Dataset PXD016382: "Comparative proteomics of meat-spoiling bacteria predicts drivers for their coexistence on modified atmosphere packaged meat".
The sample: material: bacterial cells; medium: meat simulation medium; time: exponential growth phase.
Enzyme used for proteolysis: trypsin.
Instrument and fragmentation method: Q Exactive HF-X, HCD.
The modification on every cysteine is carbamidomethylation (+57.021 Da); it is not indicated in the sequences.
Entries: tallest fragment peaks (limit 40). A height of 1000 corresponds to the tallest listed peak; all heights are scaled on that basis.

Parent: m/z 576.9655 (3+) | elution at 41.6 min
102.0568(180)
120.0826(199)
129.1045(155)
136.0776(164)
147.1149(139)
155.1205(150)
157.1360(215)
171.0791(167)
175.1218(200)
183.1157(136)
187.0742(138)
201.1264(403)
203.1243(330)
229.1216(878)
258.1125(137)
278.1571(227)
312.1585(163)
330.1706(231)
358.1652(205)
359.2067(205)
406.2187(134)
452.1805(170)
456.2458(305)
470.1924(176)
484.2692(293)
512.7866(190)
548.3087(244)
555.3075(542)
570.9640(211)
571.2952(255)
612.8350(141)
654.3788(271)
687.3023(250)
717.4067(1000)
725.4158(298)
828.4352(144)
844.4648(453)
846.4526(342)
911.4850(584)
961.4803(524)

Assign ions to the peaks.
175.1218  y1 +R
484.2692  y4 +HTA
555.3075  y5 +A
278.1571  y5++
654.3788  y6 +V
725.4158  y7 +A
911.4850  y9 +GQ[+0.9840]
456.2458  y9++
512.7866  y10++ +I
548.3087  y11++ +A
612.8350  y12++ +E
687.3023  b7-H2O
570.9640  parent-H2O+++
571.2952  parent-NH3+++
258.1125  internal-GQ[+0.9840]A
102.0568  E immonium

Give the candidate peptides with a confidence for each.
QSSTTEAIGQ[+0.9840]AVAHTAR 0.95

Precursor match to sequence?
Taking 576.9552 as the calculated m/z, the error equals +17.8 ppm.

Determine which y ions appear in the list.
y1, y4, y5, y6, y7, y9, y10, y11 and y12.

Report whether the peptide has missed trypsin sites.
Zero missed sites.